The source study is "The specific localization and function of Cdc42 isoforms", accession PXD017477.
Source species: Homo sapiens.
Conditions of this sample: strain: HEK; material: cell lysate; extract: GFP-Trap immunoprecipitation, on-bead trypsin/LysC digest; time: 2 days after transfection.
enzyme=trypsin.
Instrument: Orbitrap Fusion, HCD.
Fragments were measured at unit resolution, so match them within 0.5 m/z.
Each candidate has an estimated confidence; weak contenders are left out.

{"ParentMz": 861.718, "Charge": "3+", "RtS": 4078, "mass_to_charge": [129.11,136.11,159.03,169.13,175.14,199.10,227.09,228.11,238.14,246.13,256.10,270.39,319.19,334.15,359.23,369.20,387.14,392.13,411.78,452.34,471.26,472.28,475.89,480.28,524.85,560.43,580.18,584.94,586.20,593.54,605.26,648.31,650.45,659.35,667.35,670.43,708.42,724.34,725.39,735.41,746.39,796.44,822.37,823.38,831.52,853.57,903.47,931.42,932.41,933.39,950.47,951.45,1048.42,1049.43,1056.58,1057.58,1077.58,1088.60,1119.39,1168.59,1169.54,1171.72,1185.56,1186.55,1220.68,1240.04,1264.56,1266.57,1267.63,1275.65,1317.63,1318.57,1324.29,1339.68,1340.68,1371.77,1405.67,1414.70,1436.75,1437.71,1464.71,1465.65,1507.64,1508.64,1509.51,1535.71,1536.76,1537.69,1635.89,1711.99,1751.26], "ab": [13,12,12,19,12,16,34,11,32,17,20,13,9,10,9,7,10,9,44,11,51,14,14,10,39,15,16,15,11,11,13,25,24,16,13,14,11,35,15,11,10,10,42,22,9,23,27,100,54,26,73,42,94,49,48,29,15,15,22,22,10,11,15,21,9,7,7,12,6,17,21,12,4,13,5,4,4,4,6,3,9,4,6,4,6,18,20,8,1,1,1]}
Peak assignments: 159.03 = y3 2+; 175.14 = y1; 227.09 = b2-NH3; 246.13 = y2; 411.78 = y8 2+; 471.26 = y5; 472.28 = y5 M+1; 475.89 = y10-H3PO4 2+; 524.85 = y10 2+; 560.43 = y11 2+; 584.94 = y12-H3PO4 2+ or b12-H2O 2+; 648.31 = b6; 650.45 = b13-H2O 2+ or y13-H3PO4 2+; 659.35 = b13 2+; 724.34 = y8-H3PO4; 735.41 = b7; 822.37 = y8; 823.38 = y8 M+1; 903.47 = a9; 931.42 = b9; 932.41 = b9 M+1; 950.47 = y10-H3PO4; 1048.42 = y10; 1049.43 = y10 M+1; 1056.58 = b21-H3PO4 2+; 1119.39 = y11; 1168.59 = y12-H3PO4 or b12-H2O; 1186.55 = b12; 1266.57 = y12; 1267.63 = y12 M+1; 1317.63 = b13; 1318.57 = b13 M+1; 1464.71 = b14; 1465.65 = b14 M+1; 1535.71 = b15; 1536.76 = b15 M+1
Candidate: SRSAMDSPVPASMFAPEPSS(ph)PGAAR - good, 95%
Bonds covered: 12 of 24; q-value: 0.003; Source protein: GTP-binding protein 1 (GTPBP1, O00178); Protein positions: 6-30; Organism: Homo sapiens